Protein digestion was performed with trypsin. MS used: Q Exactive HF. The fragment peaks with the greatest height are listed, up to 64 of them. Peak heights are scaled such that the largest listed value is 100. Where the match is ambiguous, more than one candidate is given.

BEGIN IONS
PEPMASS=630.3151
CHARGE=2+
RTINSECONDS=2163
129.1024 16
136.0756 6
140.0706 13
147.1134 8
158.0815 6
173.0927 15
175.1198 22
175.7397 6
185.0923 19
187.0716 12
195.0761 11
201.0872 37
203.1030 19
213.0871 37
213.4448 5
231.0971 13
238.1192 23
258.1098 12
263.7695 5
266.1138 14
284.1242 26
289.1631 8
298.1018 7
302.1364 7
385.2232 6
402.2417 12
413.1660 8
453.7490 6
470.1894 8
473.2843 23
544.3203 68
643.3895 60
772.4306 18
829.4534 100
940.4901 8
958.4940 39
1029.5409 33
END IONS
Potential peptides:
1. ETAEGEVAALNR 99%
PTMs: none | Chemical formula: C51H86N16O21 | Theoretical neutral mass: 1258.6153 Da | Precursor mass error: +0.2 ppm | Explained intensity: 80% | Cleavages seen: 10 of 11 | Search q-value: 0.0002 | Residues the ladder does not order: E1-T2
Annotated peaks: [(173.09, "TA internal"), (175.12, "y1"), (187.07, "EG internal"), (201.09, "AE internal"), (203.10, "a2"), (213.09, "b2-H2O"), (231.10, "b2"), (258.11, "AEG internal"), (284.12, "b3-H2O"), (289.16, "y2"), (302.14, "b3"), (385.22, "y3-NH3"), (402.24, "y3"), (413.17, "b4-H2O"), (470.19, "b5-H2O"), (473.28, "y4"), (544.32, "y5"), (643.39, "y6"), (772.43, "y7"), (829.45, "y8"), (940.49, "y9-H2O"), (958.49, "y9"), (1029.54, "y10")]